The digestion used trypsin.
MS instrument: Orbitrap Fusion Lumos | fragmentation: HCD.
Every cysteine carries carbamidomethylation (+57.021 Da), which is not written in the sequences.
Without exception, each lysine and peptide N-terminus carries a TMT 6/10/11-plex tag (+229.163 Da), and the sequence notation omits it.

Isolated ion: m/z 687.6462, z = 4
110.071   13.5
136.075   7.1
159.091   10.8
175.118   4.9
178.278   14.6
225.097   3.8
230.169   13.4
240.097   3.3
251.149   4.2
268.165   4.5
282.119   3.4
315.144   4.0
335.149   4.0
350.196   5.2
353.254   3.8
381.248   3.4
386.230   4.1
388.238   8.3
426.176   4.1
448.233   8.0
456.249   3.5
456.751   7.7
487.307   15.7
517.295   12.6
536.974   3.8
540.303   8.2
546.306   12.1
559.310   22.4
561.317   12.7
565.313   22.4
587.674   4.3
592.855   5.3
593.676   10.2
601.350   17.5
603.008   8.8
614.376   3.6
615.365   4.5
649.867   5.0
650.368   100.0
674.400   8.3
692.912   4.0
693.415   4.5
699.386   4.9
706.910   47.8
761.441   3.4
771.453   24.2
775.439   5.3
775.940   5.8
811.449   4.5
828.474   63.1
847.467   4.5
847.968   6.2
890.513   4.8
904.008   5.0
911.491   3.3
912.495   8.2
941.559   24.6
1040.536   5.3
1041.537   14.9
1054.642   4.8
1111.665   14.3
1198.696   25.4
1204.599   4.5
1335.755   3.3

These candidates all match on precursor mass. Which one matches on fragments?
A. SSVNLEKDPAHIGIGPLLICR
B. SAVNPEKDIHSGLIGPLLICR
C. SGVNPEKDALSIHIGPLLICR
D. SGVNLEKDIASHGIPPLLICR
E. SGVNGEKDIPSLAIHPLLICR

Answer B: SAVNPEKDIHSGLIGPLLICR. The matched b and y ions number 13 for A, 26 for B, 11 for C, 7 for D and 8 for E.

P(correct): 0.99
Fragment annotation: 110.071 is imm(H); 175.118 is y1; 225.097 is int HS; 230.169 is tag ion; 251.149 is int IH; 268.165 is int IGP; 282.119 is int HSG; 335.149 is y2; 381.248 is int LIGP; 386.230 is y6(2+); 388.238 is b2; 448.233 is y3; 487.307 is b3; 517.295 is b10(3+); 546.306 is b11(3+); 561.317 is y4; 565.313 is b12(3+); 592.855 is b7(2+); 601.350 is b4; 603.008 is b13(3+); 650.368 is b8(2+); 674.400 is y5; 699.386 is int PEKD; 706.910 is b9(2+); 771.453 is y6; 775.439 is b10(2+); 775.940 is b10(2+) iso1; 811.449 is y7-NH3; 828.474 is y7; 847.467 is b12(2+); 847.968 is b12(2+) iso1; 904.008 is b13(2+); 941.559 is y8; 1054.642 is y9; 1111.665 is y10; 1198.696 is y11; 1335.755 is y12